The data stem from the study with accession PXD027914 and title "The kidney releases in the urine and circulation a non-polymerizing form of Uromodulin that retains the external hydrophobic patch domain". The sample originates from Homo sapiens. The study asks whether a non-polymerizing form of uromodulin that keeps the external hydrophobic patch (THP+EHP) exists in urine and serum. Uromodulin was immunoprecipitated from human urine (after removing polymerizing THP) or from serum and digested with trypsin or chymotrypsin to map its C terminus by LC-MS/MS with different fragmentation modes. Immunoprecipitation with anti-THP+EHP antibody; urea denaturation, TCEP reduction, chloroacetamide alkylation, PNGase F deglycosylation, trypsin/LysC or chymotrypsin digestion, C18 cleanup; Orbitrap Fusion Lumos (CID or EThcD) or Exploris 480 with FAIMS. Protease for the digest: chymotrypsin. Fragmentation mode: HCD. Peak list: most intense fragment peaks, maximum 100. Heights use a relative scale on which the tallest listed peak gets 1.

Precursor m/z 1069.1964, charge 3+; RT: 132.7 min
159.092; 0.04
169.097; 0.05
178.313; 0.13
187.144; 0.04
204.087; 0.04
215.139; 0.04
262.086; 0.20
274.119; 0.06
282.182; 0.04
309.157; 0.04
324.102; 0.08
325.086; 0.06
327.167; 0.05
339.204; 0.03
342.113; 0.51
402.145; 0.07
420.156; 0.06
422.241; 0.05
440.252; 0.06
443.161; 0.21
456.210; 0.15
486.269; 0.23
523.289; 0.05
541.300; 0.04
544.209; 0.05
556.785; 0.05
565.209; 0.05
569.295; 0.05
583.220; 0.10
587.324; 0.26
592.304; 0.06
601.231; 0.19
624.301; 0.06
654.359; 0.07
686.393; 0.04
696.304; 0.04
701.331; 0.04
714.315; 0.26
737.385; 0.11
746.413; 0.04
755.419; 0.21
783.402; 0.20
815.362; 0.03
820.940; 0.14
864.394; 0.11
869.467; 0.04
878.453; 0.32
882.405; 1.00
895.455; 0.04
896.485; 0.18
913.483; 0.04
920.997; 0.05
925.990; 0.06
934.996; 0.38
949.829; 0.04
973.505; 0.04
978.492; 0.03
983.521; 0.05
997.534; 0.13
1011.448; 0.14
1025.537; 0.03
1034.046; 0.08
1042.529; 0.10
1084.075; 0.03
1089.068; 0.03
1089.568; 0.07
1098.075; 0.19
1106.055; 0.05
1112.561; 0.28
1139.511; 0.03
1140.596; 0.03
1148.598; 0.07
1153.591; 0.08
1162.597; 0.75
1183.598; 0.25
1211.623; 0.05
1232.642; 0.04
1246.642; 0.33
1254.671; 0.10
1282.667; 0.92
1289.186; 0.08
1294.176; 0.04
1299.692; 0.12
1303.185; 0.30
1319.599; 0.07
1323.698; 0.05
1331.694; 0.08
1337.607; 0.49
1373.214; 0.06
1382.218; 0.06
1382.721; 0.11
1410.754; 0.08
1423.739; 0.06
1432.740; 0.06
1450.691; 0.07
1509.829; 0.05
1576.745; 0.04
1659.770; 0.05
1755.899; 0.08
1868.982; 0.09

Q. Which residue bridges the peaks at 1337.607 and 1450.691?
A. gap=113.084; residue=leucine or isoleucine (L/I); residue mass=113.084

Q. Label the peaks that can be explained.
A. y2 +C(+57.02)Y at 342.113, y3 +T at 443.161, y4 +T at 544.209, y5 +G at 601.231, y6 +L at 714.315, y8 +PA at 882.405, y9 +E at 1011.448, y10 +Q at 1139.511, y12 +PT at 1337.607, y13 +L at 1450.691, b4 at 486.269, b6 +PA at 654.359, b7 +E at 783.402, b8 +L at 896.485, b9 +T at 997.534, b10 +D at 1112.561, b10++ at 556.785, b11 +A at 1183.598, b11++ at 592.304, b12 +V at 1282.667, b13 +K at 1410.754, b14 +V at 1509.829, b14++ at 755.419, b15++ +M at 820.940, b16 +D at 1755.899, b16++ at 878.453, b17 +L at 1868.982, b17++ at 934.996, b18++ +P at 983.521, b19++ +T at 1034.046, b20++ +Q at 1098.075, b21++ +E at 1162.597, b23++ +PA at 1246.642, b24++ +L at 1303.185, b25++ +G at 1331.694, b26++ +T at 1382.218, b27++ +T at 1432.740, y2-H2O at 324.102, y5-H2O at 583.220, y6-H2O at 696.304, y8-H2O at 864.394, y12-H2O at 1319.599, b14-H2O++ at 746.413, b17-H2O++ at 925.990, b19-NH3++ at 1025.537, b20-H2O++ at 1089.068, b20-NH3++ at 1089.568, b21-H2O++ at 1153.591, b24-H2O++ at 1294.176, b26-H2O++ at 1373.214, b27-H2O++ at 1423.739, a12 at 1254.671, internal-PA at 169.097, internal-LT-CO at 187.144, internal-LT at 215.139, internal-TC(+57.02) at 262.086, internal-PAL at 282.182, internal-PTQ-H2O at 309.157, internal-PTQ at 327.167, internal-PALG at 339.204, internal-GTTC(+57.02) at 420.156, internal-LPTQ at 440.252, internal-PTQE at 456.210, internal-PALGTT at 541.300, internal-PTQEPA at 624.301, b26++ isotope at 1382.721

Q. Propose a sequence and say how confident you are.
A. RLSEPAELTDAVKVMDLPTQEPALGTTC(+57.02)Y
Confidence: almost certain, 99%

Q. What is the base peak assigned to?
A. The peak at m/z 882.405 is y8: the last 8 residues (PALGTTCY), charge 1+.

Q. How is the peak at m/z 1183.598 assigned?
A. The peak at m/z 1183.598 comes from b11, that is, the first 11 residues (RLSEPAELTDA), charge 1+.